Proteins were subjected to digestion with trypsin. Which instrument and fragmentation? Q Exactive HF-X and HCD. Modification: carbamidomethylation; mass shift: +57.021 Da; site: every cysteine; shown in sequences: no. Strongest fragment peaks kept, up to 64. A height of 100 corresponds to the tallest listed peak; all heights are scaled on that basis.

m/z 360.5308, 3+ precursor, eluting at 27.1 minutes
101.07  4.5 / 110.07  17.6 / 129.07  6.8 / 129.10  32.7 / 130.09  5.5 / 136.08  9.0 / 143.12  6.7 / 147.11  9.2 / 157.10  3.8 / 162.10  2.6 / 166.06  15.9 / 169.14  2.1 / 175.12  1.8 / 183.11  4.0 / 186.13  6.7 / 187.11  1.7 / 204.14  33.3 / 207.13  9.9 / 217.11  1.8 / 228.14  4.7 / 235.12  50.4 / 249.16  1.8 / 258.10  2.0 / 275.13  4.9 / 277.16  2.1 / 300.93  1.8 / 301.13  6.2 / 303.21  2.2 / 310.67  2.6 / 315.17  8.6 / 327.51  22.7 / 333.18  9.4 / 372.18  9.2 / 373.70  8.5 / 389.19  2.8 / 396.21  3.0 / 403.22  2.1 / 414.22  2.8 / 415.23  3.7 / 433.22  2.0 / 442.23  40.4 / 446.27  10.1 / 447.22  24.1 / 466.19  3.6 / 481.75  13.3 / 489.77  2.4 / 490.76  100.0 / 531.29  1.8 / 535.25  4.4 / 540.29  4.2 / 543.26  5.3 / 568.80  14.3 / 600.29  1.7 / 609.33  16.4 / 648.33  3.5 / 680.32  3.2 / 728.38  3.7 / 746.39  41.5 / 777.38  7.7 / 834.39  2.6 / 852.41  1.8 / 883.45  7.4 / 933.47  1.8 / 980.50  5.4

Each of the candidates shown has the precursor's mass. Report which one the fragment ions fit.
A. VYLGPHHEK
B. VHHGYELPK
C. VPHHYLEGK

The peptide is VPHHYLEGK (C). Matching b and y ions: 4 for A, 4 for B and 12 for C.

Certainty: high, 99%
Annotation:
* 147.11 = y1
* 204.14 = y2
* 333.18 = y3
* 446.27 = y4
* 609.33 = y5
* 746.39 = y6
* 373.70 = y6++
* 883.45 = y7
* 442.23 = y7++
* 980.50 = y8
* 490.76 = y8++
* 327.51 = y8+++
* 933.47 = b8
* 129.10 = y1-H2O
* 130.09 = y1-NH3
* 186.13 = y2-H2O
* 187.11 = y2-NH3
* 315.17 = y3-H2O
* 728.38 = y6-H2O
* 433.22 = y7-H2O++
* 481.75 = y8-H2O++
* 169.14 = a2
* 540.29 = prec++
* 207.13 = int(PH-CO)
* 235.12 = int(PH)
* 249.16 = int(YL-CO)
* 275.13 = int(HH)
* 277.16 = int(YL)
* 301.13 = int(HY)
* 372.18 = int(PHH)
* 414.22 = int(HYL)
* 535.25 = int(PHHY)
* 543.26 = int(HYLE)
* 648.33 = int(PHHYL)
* 777.38 = int(PHHYLE)
* 110.07 = H immonium
* 136.08 = Y immonium